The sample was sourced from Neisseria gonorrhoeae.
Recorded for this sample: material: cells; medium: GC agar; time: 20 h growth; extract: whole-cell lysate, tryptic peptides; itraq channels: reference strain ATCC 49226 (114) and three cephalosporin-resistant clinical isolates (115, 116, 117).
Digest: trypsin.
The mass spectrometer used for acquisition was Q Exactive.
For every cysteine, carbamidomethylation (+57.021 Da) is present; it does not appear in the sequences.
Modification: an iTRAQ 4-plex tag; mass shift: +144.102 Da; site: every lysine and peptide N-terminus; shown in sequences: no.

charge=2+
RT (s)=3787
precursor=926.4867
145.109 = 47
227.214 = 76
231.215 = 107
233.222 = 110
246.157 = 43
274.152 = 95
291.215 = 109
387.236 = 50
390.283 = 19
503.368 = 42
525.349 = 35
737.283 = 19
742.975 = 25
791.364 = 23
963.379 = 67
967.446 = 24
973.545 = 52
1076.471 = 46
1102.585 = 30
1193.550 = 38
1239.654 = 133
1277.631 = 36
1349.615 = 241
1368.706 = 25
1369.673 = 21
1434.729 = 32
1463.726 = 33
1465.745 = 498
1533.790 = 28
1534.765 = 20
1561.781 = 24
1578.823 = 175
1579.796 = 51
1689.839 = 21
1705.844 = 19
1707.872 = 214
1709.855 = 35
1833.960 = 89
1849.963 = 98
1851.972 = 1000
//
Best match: ELPEHEYLGDLVK and a sodium ion in place of a proton (+21.982 Da), position not fixed by the fragments [probable, 90%]
Precursor neutral mass: 1850.959 Da
Peaks accounted for:
| m/z | ion |
|---|---|
| 145.11 | whole tag |
| 246.16 | a1+ |
| 274.15 | b1+ |
| 291.22 | y1+ |
| 387.24 | b2+ |
| 390.28 | y2+ |
| 503.37 | y3+ |
| 973.55 | y7+ |
| 1102.59 | y8+ |
| 1239.65 | y9+ |
| 1349.62 | b10+ |
| 1368.71 | y10+ |
| 1465.75 | y11+ |
| 1561.78 | b12+ |
| 1578.82 | y12+ |
| 1851.97 | precursor+ |